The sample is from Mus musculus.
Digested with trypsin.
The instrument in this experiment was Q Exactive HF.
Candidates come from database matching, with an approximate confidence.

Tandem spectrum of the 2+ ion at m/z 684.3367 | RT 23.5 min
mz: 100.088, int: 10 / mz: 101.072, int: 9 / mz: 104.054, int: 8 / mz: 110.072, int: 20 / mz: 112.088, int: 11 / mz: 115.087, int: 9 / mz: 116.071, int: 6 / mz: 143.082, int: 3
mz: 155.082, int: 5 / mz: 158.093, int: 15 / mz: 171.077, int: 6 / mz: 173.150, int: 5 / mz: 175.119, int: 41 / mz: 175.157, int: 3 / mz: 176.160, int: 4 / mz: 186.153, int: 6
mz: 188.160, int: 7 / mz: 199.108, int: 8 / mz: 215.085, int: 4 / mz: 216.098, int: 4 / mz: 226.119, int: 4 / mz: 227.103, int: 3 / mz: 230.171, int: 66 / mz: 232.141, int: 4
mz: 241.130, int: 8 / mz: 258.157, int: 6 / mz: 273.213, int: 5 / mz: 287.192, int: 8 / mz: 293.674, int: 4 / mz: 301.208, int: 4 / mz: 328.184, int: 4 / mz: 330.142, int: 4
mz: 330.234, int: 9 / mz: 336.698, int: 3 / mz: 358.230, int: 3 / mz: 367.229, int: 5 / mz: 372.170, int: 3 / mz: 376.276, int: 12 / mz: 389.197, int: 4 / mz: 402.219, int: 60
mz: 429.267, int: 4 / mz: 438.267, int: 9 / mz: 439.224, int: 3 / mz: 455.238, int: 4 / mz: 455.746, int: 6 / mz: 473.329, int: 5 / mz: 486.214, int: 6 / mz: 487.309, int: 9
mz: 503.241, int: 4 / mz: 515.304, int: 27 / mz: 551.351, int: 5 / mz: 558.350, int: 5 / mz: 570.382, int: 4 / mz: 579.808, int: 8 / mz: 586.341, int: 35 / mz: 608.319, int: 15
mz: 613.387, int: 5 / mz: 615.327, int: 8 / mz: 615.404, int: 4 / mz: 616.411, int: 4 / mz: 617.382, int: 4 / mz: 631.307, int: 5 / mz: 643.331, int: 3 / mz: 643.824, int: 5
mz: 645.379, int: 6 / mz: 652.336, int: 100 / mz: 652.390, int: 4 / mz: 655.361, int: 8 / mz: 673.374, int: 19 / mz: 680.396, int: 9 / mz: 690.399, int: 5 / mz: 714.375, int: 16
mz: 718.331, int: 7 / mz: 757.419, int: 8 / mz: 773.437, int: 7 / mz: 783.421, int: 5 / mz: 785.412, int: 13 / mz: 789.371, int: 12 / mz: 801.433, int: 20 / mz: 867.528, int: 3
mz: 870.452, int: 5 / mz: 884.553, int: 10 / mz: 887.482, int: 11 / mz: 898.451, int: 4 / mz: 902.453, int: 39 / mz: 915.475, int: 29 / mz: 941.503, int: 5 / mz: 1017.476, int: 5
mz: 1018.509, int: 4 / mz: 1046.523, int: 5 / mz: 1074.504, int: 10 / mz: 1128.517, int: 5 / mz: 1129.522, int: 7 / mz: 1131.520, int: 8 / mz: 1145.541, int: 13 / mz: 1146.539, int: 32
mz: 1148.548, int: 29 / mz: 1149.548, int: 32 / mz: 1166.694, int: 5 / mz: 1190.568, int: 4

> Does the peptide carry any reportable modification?
Modified: yes (a TMT 6/10/11-plex tag on the N-terminus and oxidation on M9).

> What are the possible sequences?
1. [+229.1629]-GDIASQNMM[+15.9949]R (85%)
2. [+229.1629]-GDIASQNM[+15.9949]MR (15%)
Localization is not certain.

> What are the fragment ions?
175.119,y1+
287.192,b1+
402.219,b2+
515.304,b3+
586.341,b4+
673.374,b5+
801.433,b6+
915.475,b7+
1046.523,b8+
158.093,y1-NH3+
258.157,y2-CH4SO+
389.197,y3-CH4SO+
503.241,y4-CH4SO+
718.331,y6-CH4SO+
789.371,y7-CH4SO+
902.453,y8-CH4SO+
1017.476,y9-CH4SO+
655.361,b5-H2O+
783.421,b6-H2O+
898.451,b7-NH3+
487.309,a3+
558.350,a4+
645.379,a5+
773.437,a6+
887.482,a7+
652.336,p-CH4SO++
330.142,internal SQN
101.072,imm Q
104.054,imm M
112.088,imm R-NH3
230.171,whole tag

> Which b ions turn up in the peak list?
b1, b2, b3, b4, b5, b6, b7 and b8.

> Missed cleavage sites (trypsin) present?
There are none.